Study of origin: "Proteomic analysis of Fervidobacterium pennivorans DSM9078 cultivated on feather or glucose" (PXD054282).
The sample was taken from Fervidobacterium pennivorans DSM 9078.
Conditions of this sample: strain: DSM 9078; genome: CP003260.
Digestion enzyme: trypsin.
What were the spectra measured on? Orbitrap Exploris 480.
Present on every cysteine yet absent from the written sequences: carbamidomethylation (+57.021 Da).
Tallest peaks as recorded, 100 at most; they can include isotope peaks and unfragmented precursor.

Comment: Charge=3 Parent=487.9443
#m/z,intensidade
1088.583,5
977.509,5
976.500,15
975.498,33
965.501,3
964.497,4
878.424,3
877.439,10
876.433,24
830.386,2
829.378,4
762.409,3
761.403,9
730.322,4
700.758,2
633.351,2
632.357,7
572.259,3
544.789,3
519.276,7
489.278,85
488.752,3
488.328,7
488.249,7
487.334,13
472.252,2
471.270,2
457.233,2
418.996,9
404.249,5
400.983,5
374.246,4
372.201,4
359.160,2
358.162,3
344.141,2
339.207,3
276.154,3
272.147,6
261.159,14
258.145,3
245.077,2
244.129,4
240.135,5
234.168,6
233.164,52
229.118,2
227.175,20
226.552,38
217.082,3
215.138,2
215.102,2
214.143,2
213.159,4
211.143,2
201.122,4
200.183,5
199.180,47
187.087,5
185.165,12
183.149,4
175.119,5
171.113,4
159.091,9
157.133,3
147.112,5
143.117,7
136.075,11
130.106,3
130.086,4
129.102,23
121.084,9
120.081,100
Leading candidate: FLLIVDELDKEK
Reliability: 99%
Runners-up: none in contention
Mods: none
Monoisotopic mass: 1460.8126 Da
Precursor mass error: -1.1 ppm
Bonds covered: 10 of 11
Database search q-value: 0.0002
From protein: ATPase (Ferpe_0159, H9U9W9)
Location: 170-181
Observed mass: 1460.811 Da
Marked peaks:
120.081: immonium F
121.084: immonium F M+1
129.102: y(1)-18
130.086: y(1)-17
130.106: y(1)-18 M+1
147.112: y(1)
185.165: int. IV-28
199.180: int. LL-28
200.183: int. LL-28 M+1
201.122: int. LD-28
213.159: int. IV
215.102: int. VD
217.082: int. DE-28
227.175: int. LL
229.118: int. LD
233.164: a(2)
234.168: a(2) M+1
244.129: int. DK
245.077: int. DE
258.145: y(2)-18
261.159: b(2)
276.154: y(2)
358.162: int. DEL
372.201: y(6)-18(2+)
374.246: b(3)
404.249: y(3)
519.276: y(4)
544.789: y(9)(2+)
632.357: y(5)
761.403: y(6)
762.409: y(6) M+1
876.433: y(7)
877.439: y(7) M+1
975.498: y(8)
976.500: y(8) M+1
977.509: y(8) M+2
1088.583: y(9)